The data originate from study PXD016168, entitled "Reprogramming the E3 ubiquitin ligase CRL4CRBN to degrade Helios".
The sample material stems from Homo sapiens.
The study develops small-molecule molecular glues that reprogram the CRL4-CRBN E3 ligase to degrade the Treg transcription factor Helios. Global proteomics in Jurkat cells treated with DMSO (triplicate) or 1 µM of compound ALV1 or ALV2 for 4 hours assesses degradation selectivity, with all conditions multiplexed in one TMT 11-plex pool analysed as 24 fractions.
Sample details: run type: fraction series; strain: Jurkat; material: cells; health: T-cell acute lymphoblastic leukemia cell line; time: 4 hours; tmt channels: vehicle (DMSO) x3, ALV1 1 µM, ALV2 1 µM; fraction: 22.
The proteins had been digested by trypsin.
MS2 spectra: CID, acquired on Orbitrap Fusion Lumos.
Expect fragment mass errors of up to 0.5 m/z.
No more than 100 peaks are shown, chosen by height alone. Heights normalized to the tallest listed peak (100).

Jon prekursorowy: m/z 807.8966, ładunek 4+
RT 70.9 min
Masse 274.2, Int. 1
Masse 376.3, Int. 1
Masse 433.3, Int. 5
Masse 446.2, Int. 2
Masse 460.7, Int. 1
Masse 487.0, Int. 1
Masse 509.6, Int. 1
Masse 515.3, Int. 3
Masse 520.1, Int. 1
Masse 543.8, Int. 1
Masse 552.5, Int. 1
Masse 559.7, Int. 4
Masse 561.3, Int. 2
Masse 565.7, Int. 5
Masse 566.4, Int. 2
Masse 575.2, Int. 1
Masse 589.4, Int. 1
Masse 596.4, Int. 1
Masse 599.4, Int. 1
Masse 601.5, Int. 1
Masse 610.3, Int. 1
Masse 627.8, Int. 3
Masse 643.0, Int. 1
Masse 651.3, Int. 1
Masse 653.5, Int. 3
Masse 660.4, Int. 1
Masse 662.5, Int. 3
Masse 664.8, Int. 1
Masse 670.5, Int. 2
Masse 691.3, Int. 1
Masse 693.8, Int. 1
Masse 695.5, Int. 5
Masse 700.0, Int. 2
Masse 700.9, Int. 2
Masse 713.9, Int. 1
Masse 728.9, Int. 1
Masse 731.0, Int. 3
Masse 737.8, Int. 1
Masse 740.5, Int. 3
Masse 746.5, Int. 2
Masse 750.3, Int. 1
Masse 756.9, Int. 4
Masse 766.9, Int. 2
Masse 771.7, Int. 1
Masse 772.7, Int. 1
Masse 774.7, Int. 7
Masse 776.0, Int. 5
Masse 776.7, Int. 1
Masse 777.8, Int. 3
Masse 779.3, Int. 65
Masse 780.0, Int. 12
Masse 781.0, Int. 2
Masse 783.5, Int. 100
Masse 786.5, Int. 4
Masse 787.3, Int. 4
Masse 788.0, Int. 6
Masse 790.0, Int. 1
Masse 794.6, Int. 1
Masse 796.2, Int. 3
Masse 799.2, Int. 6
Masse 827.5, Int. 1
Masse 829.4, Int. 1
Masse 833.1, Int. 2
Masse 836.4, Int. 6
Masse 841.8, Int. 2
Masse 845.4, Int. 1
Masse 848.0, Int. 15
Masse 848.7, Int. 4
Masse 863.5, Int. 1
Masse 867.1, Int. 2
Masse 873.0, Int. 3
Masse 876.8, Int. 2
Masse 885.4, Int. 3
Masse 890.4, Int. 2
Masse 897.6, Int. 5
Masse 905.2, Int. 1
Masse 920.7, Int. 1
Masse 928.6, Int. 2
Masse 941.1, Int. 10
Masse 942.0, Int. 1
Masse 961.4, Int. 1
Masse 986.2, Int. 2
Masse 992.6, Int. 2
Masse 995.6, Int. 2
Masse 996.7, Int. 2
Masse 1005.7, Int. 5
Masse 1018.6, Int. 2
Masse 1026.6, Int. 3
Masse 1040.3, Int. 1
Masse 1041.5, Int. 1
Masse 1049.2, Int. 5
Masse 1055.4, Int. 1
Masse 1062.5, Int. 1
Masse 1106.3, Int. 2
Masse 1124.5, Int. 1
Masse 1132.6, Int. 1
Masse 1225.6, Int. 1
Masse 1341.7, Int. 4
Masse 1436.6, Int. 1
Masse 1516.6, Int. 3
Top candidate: [+229.1629]-SES[+79.9663]FSNGNSESVHPALQRPAEPQVPVR
Confidence in the match: moderate, 75%
Other candidates: [+229.1629]-SESFS[+79.9663]NGNSESVHPALQRPAEPQVPVR (very low, 10%); [+229.1629]-S[+79.9663]ESFSNGNSESVHPALQRPAEPQVPVR (very low, 10%)
Too few site-determining ions to place the modification firmly.
Protein match: Mitogen-activated protein kinase kinase kinase kinase 4 (MAP4K4, O95819) | Residues: 600-626 | Species: Homo sapiens | Observed mass: 3227.557 Da
Ions assigned (top candidate):
b3-H3PO4	515.3
y17 3+	627.8
b4-H3PO4	662.5
y13 2+	731.0
y21 3+	756.9
y14 2+	779.3
precursor-H3PO4 4+	783.5
y15 2+	848.0
y24 3+	873.0
y16 2+	897.6
y17 2+	941.1
y9	992.6
y18 2+	1005.7
y19 2+	1049.2
b12-H2O	1516.6